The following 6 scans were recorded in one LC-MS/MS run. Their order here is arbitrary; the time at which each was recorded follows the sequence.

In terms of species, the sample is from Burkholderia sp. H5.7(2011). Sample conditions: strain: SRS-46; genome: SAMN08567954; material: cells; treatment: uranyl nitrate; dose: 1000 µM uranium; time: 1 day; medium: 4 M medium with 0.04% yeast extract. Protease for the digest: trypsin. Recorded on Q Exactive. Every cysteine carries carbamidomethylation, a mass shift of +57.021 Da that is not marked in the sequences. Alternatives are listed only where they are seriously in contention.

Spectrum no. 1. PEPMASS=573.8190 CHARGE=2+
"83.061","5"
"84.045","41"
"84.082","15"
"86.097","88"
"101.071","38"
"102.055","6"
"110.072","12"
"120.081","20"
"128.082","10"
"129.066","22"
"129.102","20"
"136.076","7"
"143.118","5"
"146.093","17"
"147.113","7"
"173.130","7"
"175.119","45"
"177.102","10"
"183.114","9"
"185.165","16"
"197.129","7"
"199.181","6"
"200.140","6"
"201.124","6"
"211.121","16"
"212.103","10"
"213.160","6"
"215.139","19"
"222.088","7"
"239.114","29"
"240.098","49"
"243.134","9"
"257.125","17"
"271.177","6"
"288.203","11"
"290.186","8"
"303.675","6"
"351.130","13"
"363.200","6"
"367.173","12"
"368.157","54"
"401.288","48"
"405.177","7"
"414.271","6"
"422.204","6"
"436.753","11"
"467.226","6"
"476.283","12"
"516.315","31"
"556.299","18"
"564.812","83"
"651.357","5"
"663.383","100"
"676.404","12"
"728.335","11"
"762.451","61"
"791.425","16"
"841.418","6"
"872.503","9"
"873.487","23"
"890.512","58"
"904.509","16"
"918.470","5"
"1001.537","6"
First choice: QQQVFDLIR
Match confidence: 99%
Next best: -
Marked peaks:
175.119 → y1 +R
288.203 → y2 +I
401.288 → y3 +L
516.315 → y4 +D
663.383 → y5 +F
762.451 → y6 +V
890.512 → y7 +Q
257.125 → b2 +QQ
271.177 → y2-NH3
872.503 → y7-H2O
873.487 → y7-NH3
436.753 → y7-H2O^2
1001.537 → y8-NH3
239.114 → b2-H2O
240.098 → b2-NH3
367.173 → b3-H2O
368.157 → b3-NH3
467.226 → b4-NH3
728.335 → b6-H2O
841.418 → b7-H2O
101.071 → a1
564.812 → precursor-H2O^2
84.045 → imm(Q-NH3)
86.097 → imm(L/I)
120.081 → imm(F)
Looks chimeric with: ELLDTVISTR (2+), giving b2 243.134, y3 363.200, y4 476.283, y6 676.404, y7 791.425, y8 904.509
RT (min): 39.9

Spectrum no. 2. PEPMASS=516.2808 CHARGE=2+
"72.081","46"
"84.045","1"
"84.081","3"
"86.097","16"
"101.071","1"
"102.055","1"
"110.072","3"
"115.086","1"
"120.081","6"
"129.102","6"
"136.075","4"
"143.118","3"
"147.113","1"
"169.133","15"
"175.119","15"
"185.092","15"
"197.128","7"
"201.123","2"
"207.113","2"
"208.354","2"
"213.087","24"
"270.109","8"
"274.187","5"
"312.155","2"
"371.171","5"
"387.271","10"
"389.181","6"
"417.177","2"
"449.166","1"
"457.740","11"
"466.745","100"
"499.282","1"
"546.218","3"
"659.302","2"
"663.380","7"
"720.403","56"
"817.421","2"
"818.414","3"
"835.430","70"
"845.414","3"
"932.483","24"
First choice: VPDGFEIVR
Match confidence: 99%
Next best: -
Marked peaks:
175.119 → y1 +R
274.187 → y2 +V
387.271 → y3 +I
663.380 → y5 +FE
720.403 → y6 +G
835.430 → y7 +D
932.483 → y8 +P
466.745 → y8^2
197.128 → b2 +VP
312.155 → b3 +D
499.282 → y4-NH3
817.421 → y7-H2O
457.740 → y8-H2O^2
169.133 → a2
185.092 → int PD-CO
213.087 → int PD
270.109 → int PDG
417.177 → int PDGF
449.166 → int DGFE
546.218 → int PDGFE
659.302 → int PDGFEI
72.081 → imm(V)
84.045 → imm(E-H2O)
86.097 → imm(L/I)
102.055 → imm(E)
120.081 → imm(F)
RT (min): 37.4

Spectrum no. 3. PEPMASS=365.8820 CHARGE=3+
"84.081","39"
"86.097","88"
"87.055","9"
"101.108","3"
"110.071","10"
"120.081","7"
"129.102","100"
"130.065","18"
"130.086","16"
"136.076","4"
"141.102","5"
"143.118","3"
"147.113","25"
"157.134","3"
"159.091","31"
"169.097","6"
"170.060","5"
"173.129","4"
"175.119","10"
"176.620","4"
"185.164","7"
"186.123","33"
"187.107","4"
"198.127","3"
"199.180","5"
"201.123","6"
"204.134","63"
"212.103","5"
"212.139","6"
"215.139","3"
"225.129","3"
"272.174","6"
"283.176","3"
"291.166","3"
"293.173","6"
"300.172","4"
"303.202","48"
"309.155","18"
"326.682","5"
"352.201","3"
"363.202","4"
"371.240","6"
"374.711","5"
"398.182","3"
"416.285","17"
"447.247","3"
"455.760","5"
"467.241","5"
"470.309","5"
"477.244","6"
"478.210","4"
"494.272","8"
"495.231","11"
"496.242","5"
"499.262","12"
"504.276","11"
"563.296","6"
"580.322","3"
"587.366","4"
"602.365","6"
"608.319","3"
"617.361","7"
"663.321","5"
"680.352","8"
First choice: GKPPNWIVGK
Match confidence: 99%
Next best: -
Marked peaks:
147.113 → y1 +K
204.134 → y2 +G
303.202 → y3 +V
416.285 → y4 +I
602.365 → y5 +W
455.760 → y8^2 +PPN
186.123 → b2 +GK
283.176 → b3 +P
494.272 → b5 +PN
680.352 → b6 +W
129.102 → y1-H2O
130.086 → y1-NH3
187.107 → y2-NH3
293.173 → y5-NH3^2
447.247 → y8-NH3^2
169.097 → b2-NH3
363.202 → b4-NH3
477.244 → b5-NH3
663.321 → b6-NH3
212.103 → int PN
272.174 → int WI-CO
300.172 → int WI
309.155 → int PPN
398.182 → int PNW
495.231 → int PPNW
608.319 → int PPNWI
84.081 → imm(K-NH3)
86.097 → imm(L/I)
87.055 → imm(N)
101.108 → imm(K)
159.091 → imm(W)
RT (min): 29.1

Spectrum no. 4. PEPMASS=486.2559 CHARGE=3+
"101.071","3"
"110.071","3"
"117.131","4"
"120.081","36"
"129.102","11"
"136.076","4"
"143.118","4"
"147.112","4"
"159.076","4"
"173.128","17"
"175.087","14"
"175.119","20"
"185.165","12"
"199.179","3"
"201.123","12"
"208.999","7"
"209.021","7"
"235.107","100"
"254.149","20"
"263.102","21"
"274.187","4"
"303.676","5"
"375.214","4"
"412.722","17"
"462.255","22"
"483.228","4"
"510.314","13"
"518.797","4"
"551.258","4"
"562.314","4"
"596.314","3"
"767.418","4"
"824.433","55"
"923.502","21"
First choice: DFASLVGQEHVVR
Match confidence: 99%
Next best: -
Marked peaks:
175.119 → y1 +R
274.187 → y2 +V
510.314 → y4 +HV
767.418 → y6 +QE
824.433 → y7 +G
412.722 → y7^2
923.502 → y8 +V
462.255 → y8^2
518.797 → y9^2 +L
562.314 → y10^2 +S
375.214 → y10^3
263.102 → b2 +DF
235.107 → a2
159.076 → int AS
173.128 → int SL-CO
201.123 → int SL
101.071 → imm(Q)
110.071 → imm(H)
120.081 → imm(F)
RT (min): 40.1

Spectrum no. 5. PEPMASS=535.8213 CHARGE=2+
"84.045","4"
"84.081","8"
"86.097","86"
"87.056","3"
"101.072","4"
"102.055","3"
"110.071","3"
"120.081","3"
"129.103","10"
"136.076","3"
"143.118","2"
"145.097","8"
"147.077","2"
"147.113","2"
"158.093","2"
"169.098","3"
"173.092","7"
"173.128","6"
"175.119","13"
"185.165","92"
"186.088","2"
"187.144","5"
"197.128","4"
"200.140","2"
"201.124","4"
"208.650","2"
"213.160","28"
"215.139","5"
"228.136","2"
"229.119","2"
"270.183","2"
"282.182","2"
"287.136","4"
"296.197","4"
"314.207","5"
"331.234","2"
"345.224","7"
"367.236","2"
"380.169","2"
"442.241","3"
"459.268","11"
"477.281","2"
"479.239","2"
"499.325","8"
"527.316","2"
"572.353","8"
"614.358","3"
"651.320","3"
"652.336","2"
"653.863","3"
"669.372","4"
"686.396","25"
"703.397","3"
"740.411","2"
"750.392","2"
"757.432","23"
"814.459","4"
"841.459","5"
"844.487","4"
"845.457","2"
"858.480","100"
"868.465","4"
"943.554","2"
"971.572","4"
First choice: VITANLNGIR
Match confidence: 99%
Next best: -
Marked peaks:
175.119 → y1 +R
345.224 → y3 +GI
459.268 → y4 +N
572.353 → y5 +L
686.396 → y6 +N
757.432 → y7 +A
858.480 → y8 +T
971.572 → y9 +I
213.160 → b2 +VI
314.207 → b3 +T
158.093 → y1-NH3
442.241 → y4-NH3
669.372 → y6-NH3
740.411 → y7-NH3
841.459 → y8-NH3
477.281 → y9-H2O^2
296.197 → b3-H2O
367.236 → b4-H2O
185.165 → a2
145.097 → int TA-CO
173.092 → int TA
186.088 → int AN
187.144 → int IT-CO
197.128 → int IT-H2O
200.140 → int NL-CO
215.139 → int IT
228.136 → int NL
287.136 → int TAN
86.097 → imm(L/I)
87.056 → imm(N)
RT (min): 32.7

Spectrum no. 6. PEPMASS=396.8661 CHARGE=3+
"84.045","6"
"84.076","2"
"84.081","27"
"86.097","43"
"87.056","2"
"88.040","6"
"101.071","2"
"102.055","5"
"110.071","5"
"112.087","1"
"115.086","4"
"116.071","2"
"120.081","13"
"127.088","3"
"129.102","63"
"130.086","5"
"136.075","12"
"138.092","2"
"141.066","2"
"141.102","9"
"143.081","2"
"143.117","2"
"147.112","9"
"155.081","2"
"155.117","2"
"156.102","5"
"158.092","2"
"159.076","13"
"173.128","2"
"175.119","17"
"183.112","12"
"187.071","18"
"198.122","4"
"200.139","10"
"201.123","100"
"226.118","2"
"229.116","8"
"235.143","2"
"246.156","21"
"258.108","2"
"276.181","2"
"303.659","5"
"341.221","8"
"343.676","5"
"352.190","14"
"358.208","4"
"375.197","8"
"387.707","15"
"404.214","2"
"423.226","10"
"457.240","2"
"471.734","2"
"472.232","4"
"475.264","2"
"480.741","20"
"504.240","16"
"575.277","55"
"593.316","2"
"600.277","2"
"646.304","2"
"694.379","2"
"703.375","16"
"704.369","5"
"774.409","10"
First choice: DLDAAKAEEAR
Match confidence: 99%
Next best: -
Marked peaks:
175.119 → y1 +R
246.156 → y2 +A
375.197 → y3 +E
504.240 → y4 +E
575.277 → y5 +A
703.375 → y6 +K
352.190 → y6^2
774.409 → y7 +A
387.707 → y7^2
423.226 → y8^2 +A
480.741 → y9^2 +D
229.116 → b2 +DL
158.092 → y1-NH3
343.676 → y6-NH3^2
471.734 → y9-H2O^2
472.232 → y9-NH3^2
88.040 → a1
201.123 → a2
115.086 → int AA-CO
143.081 → int AA
159.076 → int DA-CO
187.071 → int DA
200.139 → int AK
258.108 → int DAA
84.045 → imm(E-H2O)
84.081 → imm(K-NH3)
86.097 → imm(L/I)
102.055 → imm(E)
112.087 → imm(R-NH3)
RT (min): 23.1